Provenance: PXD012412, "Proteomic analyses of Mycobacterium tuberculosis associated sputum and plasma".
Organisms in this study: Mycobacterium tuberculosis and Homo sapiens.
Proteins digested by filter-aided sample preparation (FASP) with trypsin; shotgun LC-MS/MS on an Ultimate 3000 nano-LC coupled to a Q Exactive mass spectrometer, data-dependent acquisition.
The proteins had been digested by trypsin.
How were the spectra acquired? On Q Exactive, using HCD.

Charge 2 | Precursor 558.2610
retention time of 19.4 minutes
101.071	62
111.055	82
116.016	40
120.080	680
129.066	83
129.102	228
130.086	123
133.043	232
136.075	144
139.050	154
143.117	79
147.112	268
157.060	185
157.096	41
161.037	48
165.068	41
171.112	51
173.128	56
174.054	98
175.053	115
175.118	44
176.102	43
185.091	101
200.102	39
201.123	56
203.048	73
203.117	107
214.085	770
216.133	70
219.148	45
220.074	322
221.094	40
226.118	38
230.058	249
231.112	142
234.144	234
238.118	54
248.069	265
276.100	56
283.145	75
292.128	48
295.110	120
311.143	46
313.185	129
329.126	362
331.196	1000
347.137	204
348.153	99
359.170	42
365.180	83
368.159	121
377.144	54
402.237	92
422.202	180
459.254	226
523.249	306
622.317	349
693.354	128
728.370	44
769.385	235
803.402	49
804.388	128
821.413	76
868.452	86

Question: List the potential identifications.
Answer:
- C(cam)SVFYGAPSK: 0.99

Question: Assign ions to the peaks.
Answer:
| m/z | ion |
|---|---|
| 147.112 | y1 |
| 234.144 | y2 |
| 331.196 | y3 |
| 402.237 | y4 |
| 459.254 | y5 |
| 622.317 | y6 |
| 769.385 | y7 |
| 868.452 | y8 |
| 248.069 | b2 |
| 347.137 | b3 |
| 129.102 | y1-H2O |
| 130.086 | y1-NH3 |
| 216.133 | y2-H2O |
| 313.185 | y3-H2O |
| 230.058 | b2-H2O |
| 329.126 | b3-H2O |
| 133.043 | a1 |
| 220.074 | a2 |
| 101.071 | internal GA-CO |
| 129.066 | internal GA |
| 157.096 | internal PS-CO |
| 185.091 | internal PS |
| 226.118 | internal GAP |
| 292.128 | internal YGA |
| 368.159 | internal FYG |
| 120.080 | imm(F) |
| 136.075 | imm(Y) |

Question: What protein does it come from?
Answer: Complement C4-A (C4A, P0C0L4, Homo sapiens), residues 1566 to 1575; the same sequence is also encoded elsewhere (other genes: 1).